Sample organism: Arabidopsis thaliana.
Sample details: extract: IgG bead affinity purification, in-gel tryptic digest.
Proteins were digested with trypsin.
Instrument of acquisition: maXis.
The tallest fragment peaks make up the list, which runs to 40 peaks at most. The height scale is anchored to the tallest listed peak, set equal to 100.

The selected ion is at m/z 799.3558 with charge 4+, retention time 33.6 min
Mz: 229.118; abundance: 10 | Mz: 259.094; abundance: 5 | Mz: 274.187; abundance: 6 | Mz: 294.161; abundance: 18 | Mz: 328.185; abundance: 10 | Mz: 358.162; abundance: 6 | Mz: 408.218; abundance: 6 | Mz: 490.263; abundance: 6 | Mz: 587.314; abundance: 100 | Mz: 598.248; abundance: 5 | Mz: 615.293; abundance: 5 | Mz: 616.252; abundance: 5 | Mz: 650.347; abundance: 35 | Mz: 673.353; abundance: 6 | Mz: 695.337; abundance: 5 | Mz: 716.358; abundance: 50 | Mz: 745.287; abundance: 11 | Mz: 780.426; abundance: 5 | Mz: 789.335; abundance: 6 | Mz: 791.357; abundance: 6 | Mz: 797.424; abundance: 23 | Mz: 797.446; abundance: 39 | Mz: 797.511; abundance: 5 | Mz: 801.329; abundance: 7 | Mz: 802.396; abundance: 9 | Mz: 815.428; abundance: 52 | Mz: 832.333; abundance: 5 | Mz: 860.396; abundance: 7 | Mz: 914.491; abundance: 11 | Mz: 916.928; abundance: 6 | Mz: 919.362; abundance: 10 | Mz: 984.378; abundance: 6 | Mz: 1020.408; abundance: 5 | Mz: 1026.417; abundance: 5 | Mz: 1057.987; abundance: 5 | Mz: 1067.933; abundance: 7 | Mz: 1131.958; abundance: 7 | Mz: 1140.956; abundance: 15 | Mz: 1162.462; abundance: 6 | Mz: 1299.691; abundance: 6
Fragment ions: 274.19 is y2 +VR | 490.26 is y4 +SE | 587.31 is y5 +P | 294.16 is y5²⁺ | 716.36 is y6 +E | 815.43 is y7 +V | 408.22 is y7²⁺ | 914.49 is y8 +V | 916.93 is y17²⁺ | 860.40 is y24³⁺ | 229.12 is b2 +VE | 358.16 is b3 +E | 616.25 is b5 +EE | 745.29 is b6 +E | 832.33 is b7 +S | 919.36 is b8 +S | 1020.41 is b9 +T | 1140.96 is b21²⁺ | 797.42 is y7-H2O | 1067.93 is b20-NH3²⁺ | 1131.96 is b21-H2O²⁺ | 259.09 is internal EE | 328.19 is internal EVV
Matches:
* VEEEEESSTVNEGDDKSGETEVVEPSEVR (prob. 0.99)
Modifications: none
Elemental formula: C128H204N34O61
Calculated monoisotopic mass: 3193.3906 Da
Precursor mass error: +1.1 ppm
Cleavages seen: 14 of 28
Neutral mass: 3193.394 Da
Stretches of unproven order: V1-E2, V10-E12, G13-E21, S26-E27, V28-R29